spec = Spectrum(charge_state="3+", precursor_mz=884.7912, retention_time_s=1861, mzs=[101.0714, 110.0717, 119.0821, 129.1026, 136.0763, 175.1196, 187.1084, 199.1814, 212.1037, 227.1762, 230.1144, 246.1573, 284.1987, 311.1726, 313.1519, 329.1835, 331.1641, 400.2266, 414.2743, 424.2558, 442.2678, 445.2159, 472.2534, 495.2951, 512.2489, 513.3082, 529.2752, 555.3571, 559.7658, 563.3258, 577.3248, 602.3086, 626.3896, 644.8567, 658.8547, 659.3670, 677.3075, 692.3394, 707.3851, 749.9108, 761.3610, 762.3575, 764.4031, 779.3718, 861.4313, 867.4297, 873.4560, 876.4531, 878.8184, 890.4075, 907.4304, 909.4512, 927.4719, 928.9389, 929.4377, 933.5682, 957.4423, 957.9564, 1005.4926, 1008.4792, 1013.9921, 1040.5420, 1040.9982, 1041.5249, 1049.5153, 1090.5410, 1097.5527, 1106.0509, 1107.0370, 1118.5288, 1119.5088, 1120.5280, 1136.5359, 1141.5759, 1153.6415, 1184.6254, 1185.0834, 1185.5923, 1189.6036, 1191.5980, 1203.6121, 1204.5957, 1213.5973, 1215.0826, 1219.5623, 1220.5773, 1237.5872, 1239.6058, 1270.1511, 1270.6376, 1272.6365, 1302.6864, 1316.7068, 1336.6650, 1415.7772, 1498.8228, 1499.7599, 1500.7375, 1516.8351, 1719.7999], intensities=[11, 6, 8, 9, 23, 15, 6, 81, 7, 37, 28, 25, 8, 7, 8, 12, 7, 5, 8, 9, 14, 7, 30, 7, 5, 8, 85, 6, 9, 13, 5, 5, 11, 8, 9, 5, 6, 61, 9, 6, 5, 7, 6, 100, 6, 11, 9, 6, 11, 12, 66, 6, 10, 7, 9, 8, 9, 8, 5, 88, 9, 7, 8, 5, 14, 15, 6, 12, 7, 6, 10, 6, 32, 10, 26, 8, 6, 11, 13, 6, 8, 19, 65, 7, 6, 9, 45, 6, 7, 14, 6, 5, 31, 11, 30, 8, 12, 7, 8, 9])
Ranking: {"LLGSALALGHGYYVTQTQSYGPEAR": "99%"}
Modifications: none; Backbone bonds with an ion: 22 of 24; Observed mass: 2651.352 Da
Annotation: 101.07 [Imm-Q], 110.07 [Imm-H], 136.08 [Imm-Y], 175.12 [y1], 199.18 [a2], 212.10 [int TQ-H2O], 227.18 [b2], 230.11 [int TQ], 246.16 [y2], 284.20 [b3], 311.17 [int VTQ-H2O], 313.15 [int TQT-H2O], 329.18 [int VTQ], 331.16 [int TQT], 414.27 [a5], 424.26 [b5-H2O], 442.27 [b5], 445.22 [y8-H2O 2+], 472.25 [y4], 512.25 [y5-NH3], 529.28 [y5], 555.36 [b6], 559.77 [y10-H2O 2+], 577.32 [b12 2+], 626.39 [b7], 658.85 [b13 2+], 692.34 [y6], 749.91 [b15-H2O 2+], 761.36 [y7-H2O], 779.37 [y7], 890.41 [y8-NH3], 907.43 [y8], 928.94 [y16 2+], 929.44 [y16 2+ isotope], 957.44 [y17 2+], 1008.48 [y9], 1013.99 [y18 2+], 1041.00 [y19-NH3 2+], 1049.52 [y19 2+], 1106.05 [y20 2+], 1118.53 [y10-H2O], 1119.51 [y10-NH3], 1136.54 [y10], 1141.58 [y21 2+], 1153.64 [b12], 1185.08 [y22 2+], 1185.59 [y22 2+ isotope], 1204.60 [y23-H2O 2+], 1213.60 [y23 2+], 1237.59 [y11], 1270.15 [y24 2+], 1316.71 [b13], 1336.67 [y12], 1415.78 [b14], 1498.82 [b15-H2O], 1516.84 [b15], 1719.80 [y15]

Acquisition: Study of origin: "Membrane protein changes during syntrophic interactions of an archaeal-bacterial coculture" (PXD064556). Species in the dataset: Nitratidesulfovibrio vulgaris str. Hildenborough and Methanococcus maripaludis S2. Stationary-phase cells pelleted, washed, sonicated in Tris; 100 µg protein reduced, alkylated and trypsin-digested by protein aggregation capture; peptides analysed by EASY nanoLC1000 with Orbitrap Exploris 480 MS/MS, label-free. The sample: material: whole cells; medium: CCMA medium, anaerobic, 37 °C; time: stationary phase. Proteins were proteolysed with trypsin. Fragmentation: HCD; instrument: Orbitrap Exploris 480.